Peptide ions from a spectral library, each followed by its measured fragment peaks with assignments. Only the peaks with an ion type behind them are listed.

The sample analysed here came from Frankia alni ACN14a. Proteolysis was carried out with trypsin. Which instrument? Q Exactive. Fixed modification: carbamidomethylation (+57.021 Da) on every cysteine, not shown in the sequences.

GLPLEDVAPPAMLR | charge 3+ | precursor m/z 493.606
141.10;5 AP-CO internal|143.12;57 a2+|169.10;7 AP internal|171.11;13 b2+|175.12;26 y1+|183.15;26 LP-CO internal|211.14;20 LP internal|215.14;9 LE-CO internal|243.13;4 LE internal|268.17;3 b3+|
294.17;25 y5++|340.19;21 PLE internal|342.70;80 y6++|419.24;6 y3+|455.21;52 PLED internal|490.28;15 y4+|554.28;18 PLEDV internal|570.31;4 y5-NH3+|587.33;100 y5+|597.32;7 y11-H2O++|
625.32;15 b6+|667.37;5 y6-NH3+|684.39;66 y6+|724.39;3 b7+|755.42;14 y7+|854.49;4 y8+|969.51;6 y9+|1098.56;8 y10+
Estimated confidence: firm